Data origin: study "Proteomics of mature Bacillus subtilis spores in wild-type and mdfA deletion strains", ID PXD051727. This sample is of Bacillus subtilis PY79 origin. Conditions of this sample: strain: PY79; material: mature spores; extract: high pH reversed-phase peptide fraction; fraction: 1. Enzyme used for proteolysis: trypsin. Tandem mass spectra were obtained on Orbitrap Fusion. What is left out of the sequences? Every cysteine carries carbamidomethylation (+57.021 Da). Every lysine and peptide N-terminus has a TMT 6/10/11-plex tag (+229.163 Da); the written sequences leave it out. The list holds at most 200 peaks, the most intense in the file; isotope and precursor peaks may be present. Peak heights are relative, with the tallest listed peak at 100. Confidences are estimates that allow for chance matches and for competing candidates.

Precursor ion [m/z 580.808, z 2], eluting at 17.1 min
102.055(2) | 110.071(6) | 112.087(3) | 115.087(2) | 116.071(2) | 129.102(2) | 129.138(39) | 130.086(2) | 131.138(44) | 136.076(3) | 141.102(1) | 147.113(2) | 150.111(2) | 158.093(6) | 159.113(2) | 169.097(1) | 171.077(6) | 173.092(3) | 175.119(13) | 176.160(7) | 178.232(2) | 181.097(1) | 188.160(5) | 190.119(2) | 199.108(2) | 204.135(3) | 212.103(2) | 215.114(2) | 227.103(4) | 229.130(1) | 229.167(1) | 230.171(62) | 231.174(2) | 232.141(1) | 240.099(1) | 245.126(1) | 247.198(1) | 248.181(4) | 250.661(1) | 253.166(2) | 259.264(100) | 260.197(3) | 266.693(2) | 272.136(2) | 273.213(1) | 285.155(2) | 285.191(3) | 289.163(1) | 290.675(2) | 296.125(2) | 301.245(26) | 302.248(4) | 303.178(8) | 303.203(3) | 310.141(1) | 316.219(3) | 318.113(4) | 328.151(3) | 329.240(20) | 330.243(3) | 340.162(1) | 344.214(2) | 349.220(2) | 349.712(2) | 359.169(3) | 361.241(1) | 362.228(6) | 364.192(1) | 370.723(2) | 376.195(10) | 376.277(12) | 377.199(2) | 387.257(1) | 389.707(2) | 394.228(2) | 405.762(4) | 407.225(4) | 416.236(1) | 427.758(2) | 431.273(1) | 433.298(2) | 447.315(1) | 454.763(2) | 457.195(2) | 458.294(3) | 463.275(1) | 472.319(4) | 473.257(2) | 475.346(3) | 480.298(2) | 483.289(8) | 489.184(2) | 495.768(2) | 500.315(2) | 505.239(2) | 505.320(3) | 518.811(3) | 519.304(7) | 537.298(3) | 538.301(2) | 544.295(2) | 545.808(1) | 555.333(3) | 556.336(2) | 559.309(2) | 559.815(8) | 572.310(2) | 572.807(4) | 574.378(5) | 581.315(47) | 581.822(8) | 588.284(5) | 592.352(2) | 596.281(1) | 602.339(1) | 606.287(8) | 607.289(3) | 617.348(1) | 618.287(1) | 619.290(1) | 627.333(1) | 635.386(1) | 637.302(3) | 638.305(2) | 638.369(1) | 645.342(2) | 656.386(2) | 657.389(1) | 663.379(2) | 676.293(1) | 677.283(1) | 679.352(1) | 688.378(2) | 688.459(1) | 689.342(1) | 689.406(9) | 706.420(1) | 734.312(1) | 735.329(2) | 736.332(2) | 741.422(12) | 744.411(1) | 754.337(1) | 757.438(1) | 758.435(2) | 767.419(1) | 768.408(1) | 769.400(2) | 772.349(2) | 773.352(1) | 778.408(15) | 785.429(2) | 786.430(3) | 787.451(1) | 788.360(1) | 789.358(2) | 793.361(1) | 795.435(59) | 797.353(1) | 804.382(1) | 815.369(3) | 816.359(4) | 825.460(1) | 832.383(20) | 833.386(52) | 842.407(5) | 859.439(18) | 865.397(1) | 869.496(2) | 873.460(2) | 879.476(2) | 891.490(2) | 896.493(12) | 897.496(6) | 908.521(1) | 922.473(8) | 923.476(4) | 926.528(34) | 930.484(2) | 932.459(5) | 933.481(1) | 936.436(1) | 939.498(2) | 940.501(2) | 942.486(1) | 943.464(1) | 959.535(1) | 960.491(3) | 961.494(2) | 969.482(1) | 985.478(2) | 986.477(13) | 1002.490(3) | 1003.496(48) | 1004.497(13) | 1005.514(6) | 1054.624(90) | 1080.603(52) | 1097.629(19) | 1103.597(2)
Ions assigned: 175.119 is y1 +R, 232.141 is y2 +G, 289.163 is y3 +G, 376.195 is y4 +S, 505.239 is y5 +E, 606.287 is y6 +T, 735.329 is y7 +E, 832.383 is y8 +P, 329.240 is b1 +V, 555.333 is b3 +PE, 656.386 is b4 +T, 785.429 is b5 +E, 158.093 is y1-NH3, 215.114 is y2-NH3, 272.136 is y3-NH3, 359.169 is y4-NH3, 638.369 is b4-H2O, 767.419 is b5-H2O, 301.245 is a1, 102.055 is imm. E, 112.087 is imm. R-NH3, 230.171 is tag ion, 129.138 is reporter ion, 131.138 is reporter ion, 231.174 is tag ion iso1, 302.248 is a1 iso1, 330.243 is b1 iso1, 377.199 is y4 iso1, 556.336 is b3 iso1, 607.289 is y6 iso1, 657.389 is b4 iso1, 736.332 is y7 iso1
Call: VPETESGGR
Confidence: 0.90
PTMs: only the fixed ones; Elemental formula: C45[13C]4H82N13[15N]O18; Calculated monoisotopic mass: 1159.6036 Da; Cleavages seen: 8 of 8; From protein: Peptide chain release factor 1 (prfA, P45872); Organism: Bacillus subtilis; Observed mass: 1159.601 Da